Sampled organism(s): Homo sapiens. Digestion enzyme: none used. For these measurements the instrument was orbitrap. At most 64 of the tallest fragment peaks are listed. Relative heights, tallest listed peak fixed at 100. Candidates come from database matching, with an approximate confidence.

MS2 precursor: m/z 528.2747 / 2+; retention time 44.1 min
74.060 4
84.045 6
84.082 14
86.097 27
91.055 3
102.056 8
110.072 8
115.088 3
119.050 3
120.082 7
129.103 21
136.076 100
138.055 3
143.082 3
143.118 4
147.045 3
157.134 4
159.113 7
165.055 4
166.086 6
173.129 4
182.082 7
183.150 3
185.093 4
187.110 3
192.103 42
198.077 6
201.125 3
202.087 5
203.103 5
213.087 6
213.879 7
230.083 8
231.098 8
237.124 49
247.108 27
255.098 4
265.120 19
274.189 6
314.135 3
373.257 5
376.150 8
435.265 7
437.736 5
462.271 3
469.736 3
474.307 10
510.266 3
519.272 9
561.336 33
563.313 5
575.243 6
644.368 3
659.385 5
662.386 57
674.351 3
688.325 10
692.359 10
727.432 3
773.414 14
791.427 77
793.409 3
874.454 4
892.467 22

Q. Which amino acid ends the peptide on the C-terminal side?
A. V = valine.

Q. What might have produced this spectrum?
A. YTETSTVRV [0.99]

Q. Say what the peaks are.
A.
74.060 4 imm. T
84.045 6 imm. E-H2O
84.082 14 ?
86.097 27 ?
91.055 3 ?
102.056 8 imm. E
110.072 8 ?
115.088 3 ?
119.050 3 ?
120.082 7 ?
129.103 21 ?
136.076 100 imm. Y
138.055 3 ?
143.082 3 ?
143.118 4 ?
147.045 3 ?
157.134 4 ?
159.113 7 ?
165.055 4 ?
166.086 6 ?
173.129 4 internal-TV-CO
182.082 7 ?
183.150 3 ?
185.093 4 ?
187.110 3 ?
192.103 42 ?
198.077 6 ?
201.125 3 internal-TV
202.087 5 ?
203.103 5 internal-TE-CO
213.087 6 internal-TE-H2O
213.879 7 ?
230.083 8 ?
231.098 8 internal-TE
237.124 49 a2
247.108 27 b2-H2O
255.098 4 ?
265.120 19 b2
274.189 6 y2
314.135 3 ?
373.257 5 y3
376.150 8 b3-H2O
435.265 7 ?
437.736 5 y8-H2O(2+)
462.271 3 ?
469.736 3 b8(2+)
474.307 10 y4
510.266 3 ?
519.272 9 p-H2O(2+)
561.336 33 y5
563.313 5 ?
575.243 6 ?
644.368 3 y6-H2O
659.385 5 ?
662.386 57 y6
674.351 3 ?
688.325 10 ?
692.359 10 ?
727.432 3 ?
773.414 14 y7-H2O
791.427 77 y7
793.409 3 ?
874.454 4 ?
892.467 22 y8

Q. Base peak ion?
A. The peak at m/z 136.076 is the ion imm. Y, which here means the immonium ion of tyrosine.

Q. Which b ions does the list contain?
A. b2 and b8.